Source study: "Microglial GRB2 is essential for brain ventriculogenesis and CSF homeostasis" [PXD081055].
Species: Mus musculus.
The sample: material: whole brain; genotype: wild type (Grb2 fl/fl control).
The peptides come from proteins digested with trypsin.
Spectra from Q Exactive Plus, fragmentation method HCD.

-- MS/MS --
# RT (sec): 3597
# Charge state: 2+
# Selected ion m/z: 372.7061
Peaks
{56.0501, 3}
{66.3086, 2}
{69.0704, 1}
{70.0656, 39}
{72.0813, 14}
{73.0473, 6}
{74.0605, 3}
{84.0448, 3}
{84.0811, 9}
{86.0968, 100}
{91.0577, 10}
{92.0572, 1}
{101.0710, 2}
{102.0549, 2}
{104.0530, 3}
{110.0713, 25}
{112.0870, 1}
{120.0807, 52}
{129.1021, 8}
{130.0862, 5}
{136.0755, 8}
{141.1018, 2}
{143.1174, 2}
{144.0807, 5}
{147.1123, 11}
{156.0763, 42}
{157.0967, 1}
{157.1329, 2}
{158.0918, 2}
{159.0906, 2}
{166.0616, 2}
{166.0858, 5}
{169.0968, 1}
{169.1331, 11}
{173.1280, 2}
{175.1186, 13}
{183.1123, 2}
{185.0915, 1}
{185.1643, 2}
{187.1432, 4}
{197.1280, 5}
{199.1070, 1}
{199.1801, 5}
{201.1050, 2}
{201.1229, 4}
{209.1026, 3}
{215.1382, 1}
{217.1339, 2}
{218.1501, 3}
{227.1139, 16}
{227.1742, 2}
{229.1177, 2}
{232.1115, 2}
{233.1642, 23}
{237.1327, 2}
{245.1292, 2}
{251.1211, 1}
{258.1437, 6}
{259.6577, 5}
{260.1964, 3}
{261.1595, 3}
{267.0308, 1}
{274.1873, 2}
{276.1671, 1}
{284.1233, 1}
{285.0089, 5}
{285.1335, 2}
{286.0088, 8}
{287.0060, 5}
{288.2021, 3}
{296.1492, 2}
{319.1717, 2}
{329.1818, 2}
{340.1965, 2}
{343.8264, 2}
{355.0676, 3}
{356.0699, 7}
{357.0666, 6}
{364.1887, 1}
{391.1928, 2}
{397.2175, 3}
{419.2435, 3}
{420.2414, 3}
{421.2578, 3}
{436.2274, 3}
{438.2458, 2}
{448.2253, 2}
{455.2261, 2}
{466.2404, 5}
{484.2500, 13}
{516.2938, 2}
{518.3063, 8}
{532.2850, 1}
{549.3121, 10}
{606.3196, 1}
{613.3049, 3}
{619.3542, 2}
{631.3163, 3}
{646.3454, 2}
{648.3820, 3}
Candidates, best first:
* LFSGLAH - almost certain, 99%
Modifications: none; Elemental formula: C35H53N9O9; Matched intensity: 48%; Backbone bonds with an ion: 6 of 6; Source protein: Lambda-crystallin homolog (Cryl1, Q99KP3); Location: 131-137; Protein's organism: Mus musculus; Precursor neutral mass: 743.398 Da; Peptide ends: one end was not made by the enzyme; Residues whose order the peaks leave open: none
Peak annotations:
ion	m/z
immonium L/I	86.10
immonium F	120.08
y(1)	156.08
immonium H	110.07
a(2)	233.16
y(2)	227.11
y(5)	484.25
SGL internal	258.14
y(5)-H2O	466.24
y(6)-H2O	613.30
y(2)-H2O	209.10
b(2)	261.16
y(4)	397.22
y(6)	631.32
y(3)	340.20
SGLA internal	329.18
parent-NH3²⁺	364.19